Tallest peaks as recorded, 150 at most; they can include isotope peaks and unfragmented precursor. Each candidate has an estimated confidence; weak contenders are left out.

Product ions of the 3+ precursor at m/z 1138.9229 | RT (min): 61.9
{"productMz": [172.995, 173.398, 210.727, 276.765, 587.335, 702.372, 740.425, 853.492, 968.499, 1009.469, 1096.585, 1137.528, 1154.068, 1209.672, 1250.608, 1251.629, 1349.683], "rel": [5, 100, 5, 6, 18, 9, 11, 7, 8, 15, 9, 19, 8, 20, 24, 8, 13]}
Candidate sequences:
#1 IVDAIDLLDQLPTDSETLLVLQC(+57.02)FDPMIAR: very likely
Error: +0.2 ppm
Share of listed intensity explained: 44%
From protein: Nucleoside triphosphate pyrophosphohydrolase (mazG, A0A0D8FXT1)
Residues: 142-171
Protein's organism: Ferrimicrobium acidiphilum
Observed mass: 3413.747 Da
Order not fixed by the main ion series: I1-L7, D9-Q10, P12-L19, L21-Q22, C23-F24, P26-R30
Annotation:
587.335 → y5
702.372 → y6
740.425 → b7
853.492 → b8
1009.469 → y8
1096.585 → b10
1209.672 → b11
1250.608 → y10
1349.683 → y11

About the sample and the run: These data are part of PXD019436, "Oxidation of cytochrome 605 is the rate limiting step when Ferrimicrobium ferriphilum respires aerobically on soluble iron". In terms of species, the sample is from Ferrimicrobium acidiphilum DSM 19497. Digestion was done with trypsin. MS/MS on Orbitrap Fusion, fragmentation by HCD.